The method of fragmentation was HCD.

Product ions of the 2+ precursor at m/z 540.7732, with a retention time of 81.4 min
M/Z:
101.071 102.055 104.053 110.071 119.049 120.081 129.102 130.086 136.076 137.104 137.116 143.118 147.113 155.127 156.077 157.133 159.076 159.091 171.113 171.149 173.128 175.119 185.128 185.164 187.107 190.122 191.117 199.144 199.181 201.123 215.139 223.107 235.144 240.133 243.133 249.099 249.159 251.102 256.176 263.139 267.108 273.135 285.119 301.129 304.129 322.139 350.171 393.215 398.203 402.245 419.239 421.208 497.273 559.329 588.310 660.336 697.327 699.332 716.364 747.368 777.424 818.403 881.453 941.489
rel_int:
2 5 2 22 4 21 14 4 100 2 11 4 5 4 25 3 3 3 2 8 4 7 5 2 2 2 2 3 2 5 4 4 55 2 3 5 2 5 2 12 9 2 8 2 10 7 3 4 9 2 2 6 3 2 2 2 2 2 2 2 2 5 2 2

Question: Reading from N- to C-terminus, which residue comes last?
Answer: Residue: histidine (H).

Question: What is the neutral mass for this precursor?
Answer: The value is 1079.532 Da, the product of (m/z − 1.00728) and 2.

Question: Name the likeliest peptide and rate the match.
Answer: YVASYVLEH
Posterior probability: 99%

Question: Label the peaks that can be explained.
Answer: imm. E = 102.055, imm. H = 110.071, imm. Y = 136.076, int. VA-CO = 143.118, y1 = 156.077, int. AS = 159.076, int. VA = 171.113, int. LE-CO = 215.139, int. SY-CO = 223.107, a2 = 235.144, y4-H2O 2+ = 240.133, int. LE = 243.133, int. SY = 251.102, b2 = 263.139, y2-H2O = 267.108, y2 = 285.119, int. ASY-H2O = 304.129, int. ASY = 322.139, int. SYV = 350.171, a4 = 393.215, y3 = 398.203, b4 = 421.208, y4 = 497.273, y5 = 660.336, y6 = 747.368, y7 = 818.403

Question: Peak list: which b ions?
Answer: b2 and b4.

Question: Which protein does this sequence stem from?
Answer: Carboxypeptidase B (CPB1, P15086), residues 407 to 415.

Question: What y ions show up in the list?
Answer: y1, y2, y3, y4, y5, y6 and y7.

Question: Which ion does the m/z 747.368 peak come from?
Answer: Peak at m/z 747.368, assigned y6: the last 6 residues (SYVLEH), charge 1+.